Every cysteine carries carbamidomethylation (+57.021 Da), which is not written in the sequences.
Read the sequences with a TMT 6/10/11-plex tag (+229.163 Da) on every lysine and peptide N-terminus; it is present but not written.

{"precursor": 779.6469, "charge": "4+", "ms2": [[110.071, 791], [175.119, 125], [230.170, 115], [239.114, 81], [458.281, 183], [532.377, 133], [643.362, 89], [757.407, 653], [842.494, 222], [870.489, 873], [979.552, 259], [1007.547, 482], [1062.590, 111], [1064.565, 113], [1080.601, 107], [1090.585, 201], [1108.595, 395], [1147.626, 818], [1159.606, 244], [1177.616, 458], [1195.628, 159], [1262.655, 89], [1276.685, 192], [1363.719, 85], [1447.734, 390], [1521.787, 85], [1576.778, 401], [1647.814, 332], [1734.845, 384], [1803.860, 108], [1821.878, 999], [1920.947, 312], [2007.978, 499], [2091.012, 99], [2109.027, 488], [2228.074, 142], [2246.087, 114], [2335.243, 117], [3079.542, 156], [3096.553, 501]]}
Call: LDQGNLHTSVSSAQ[Deamidated]GQDAAQSEEKR [0.95]
Chemical formula: C122[13C]8H213N37[15N]2O49 | Calculated mass: 3114.5583 Da | Explained intensity: 90% | Bond coverage: 16 of 24 | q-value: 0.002 | From protein: Cornulin (CRNN, Q9UBG3) | Residues whose order the peaks leave open: L1-D2, Q3-G4, G15-Q16, A18-E23
What each peak is: y15 at 1821.878, b6 at 870.489, y8 at 1147.626, imm. H at 110.071, b5 at 757.407, y17 at 2007.978, y18 at 2109.027, b7 at 1007.547, b9-H2O at 1177.616, y12 at 1576.778, b8 at 1108.595, y11 at 1447.734, y14 at 1734.845, y13 at 1647.814, y16 at 1920.947, a7 at 979.552, a6 at 842.494, b8-H2O at 1090.585, b10-H2O at 1276.685, b2 at 458.281, b9 at 1195.628, y19-H2O at 2228.074, y2 at 532.377, y1 at 175.119, tag ion at 230.170, y19 at 2246.087, y15-H2O at 1803.860, a8 at 1080.601, y18-H2O at 2091.012, y9 at 1262.655, b4 at 643.362, b11-H2O at 1363.719, b13-H2O at 1521.787, internal HT at 239.114

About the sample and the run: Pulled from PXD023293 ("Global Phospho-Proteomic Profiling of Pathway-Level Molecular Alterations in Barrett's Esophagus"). The analysed material came from Homo sapiens. Sample conditions: material: esophageal biopsy; multiplexed: Barrett's esophagus, paired adjacent normal and non-Barrett's control biopsies. Proteins were cut into peptides with trypsin. Instrument = Q Exactive HF-X. Peaks come from MaxQuant's processed lists, in which most multiply charged fragments are given as 1+.